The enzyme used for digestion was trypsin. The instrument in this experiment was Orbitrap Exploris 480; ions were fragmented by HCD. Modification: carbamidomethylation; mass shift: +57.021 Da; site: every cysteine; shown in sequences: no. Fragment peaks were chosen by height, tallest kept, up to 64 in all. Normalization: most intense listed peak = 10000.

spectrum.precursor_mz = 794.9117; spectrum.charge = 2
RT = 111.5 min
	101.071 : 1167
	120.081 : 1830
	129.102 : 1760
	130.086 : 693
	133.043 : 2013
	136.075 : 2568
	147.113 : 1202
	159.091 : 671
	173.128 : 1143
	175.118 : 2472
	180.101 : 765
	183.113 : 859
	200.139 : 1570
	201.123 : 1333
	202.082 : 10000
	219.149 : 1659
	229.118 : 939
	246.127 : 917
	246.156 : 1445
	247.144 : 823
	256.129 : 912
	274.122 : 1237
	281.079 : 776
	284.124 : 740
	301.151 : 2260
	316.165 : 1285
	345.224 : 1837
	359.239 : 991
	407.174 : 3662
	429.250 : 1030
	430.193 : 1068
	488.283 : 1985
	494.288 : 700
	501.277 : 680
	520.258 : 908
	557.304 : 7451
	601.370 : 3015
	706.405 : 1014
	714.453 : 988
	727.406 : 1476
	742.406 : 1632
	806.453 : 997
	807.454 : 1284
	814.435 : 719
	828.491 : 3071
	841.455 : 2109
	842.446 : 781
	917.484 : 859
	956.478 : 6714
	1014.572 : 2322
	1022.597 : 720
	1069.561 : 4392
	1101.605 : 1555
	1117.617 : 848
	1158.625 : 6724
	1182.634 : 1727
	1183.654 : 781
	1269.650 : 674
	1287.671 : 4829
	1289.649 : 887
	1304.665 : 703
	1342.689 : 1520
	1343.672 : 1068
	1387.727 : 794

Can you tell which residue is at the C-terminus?
Arginine [R].

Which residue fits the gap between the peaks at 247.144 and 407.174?
The gap equals 160.030 and corresponds to cysteine (C) with carbamidomethylation, which has a residue mass of 160.031.

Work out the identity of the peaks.
120.081 is immonium F | 133.043 is immonium C(cam) | 175.118 is y1 | 219.149 is a2 | 247.144 is b2 | 345.224 is y3 | 407.174 is b3 | 520.258 is b4 | 557.304 is y5 | 727.406 is y7 | 841.455 is y8 | 956.478 is y9 | 1069.561 is y10

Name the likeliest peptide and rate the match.
VFCLIDNGIPDGIR, near certain
Looks chimeric with: SNVEGSWNILEIAR/2 at m/z 794.41, with 202.082 is b2 | 246.156 is y2 | 301.151 is b3 | 359.239 is y3 | 430.193 is b4 | 488.283 is y4 | 601.370 is y5 | 714.453 is y6 | 828.491 is y7 | 1014.572 is y8 | 1101.605 is y9 | 1158.625 is y10 | 1287.671 is y11